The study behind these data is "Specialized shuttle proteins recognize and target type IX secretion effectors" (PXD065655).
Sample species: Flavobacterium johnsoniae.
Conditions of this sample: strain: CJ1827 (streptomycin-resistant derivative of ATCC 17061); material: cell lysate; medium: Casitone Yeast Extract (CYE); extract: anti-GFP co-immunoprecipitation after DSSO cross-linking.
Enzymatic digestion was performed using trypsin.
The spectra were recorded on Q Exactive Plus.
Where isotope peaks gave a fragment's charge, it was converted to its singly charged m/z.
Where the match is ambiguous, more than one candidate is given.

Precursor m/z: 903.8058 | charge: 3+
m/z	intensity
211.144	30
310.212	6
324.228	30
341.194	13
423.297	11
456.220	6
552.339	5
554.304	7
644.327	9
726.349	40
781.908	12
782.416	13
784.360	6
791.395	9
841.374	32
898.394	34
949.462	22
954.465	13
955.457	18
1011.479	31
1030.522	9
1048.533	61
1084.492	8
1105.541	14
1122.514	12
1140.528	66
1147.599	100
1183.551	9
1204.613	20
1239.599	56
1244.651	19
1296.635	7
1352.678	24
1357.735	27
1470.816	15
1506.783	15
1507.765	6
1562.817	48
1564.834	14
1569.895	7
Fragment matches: int PI = 211.144, int VPI = 310.212, int PIL = 324.228, y3 = 341.194, int VPIL = 423.297, y5 = 554.304, b6 = 644.327, y7 = 726.349, y14(2+) = 781.908, y14(2+) 13C = 782.416, b7 = 791.395, y8 = 841.374, b9 = 949.462, y9 = 954.465, b10-H2O = 1030.522, b10 = 1048.533, y10-H2O = 1122.514, y10 = 1140.528, b11 = 1147.599, b23-H2O(2+) = 1204.613, y11 = 1239.599, b12 = 1244.651, y12 = 1352.678, b13 = 1357.735, b14 = 1470.816, y14 = 1562.817, b15 = 1569.895
Ranking:
#1 SKGEELFTGVVPILVE(+57.02)LDGDVNGHK (prob. 45%)
#2 SKGEELFTGVVPILVELD(+57.02)GDVNGHK (prob. 25%)
Localization is not certain.
Precursor neutral mass: 2708.396 Da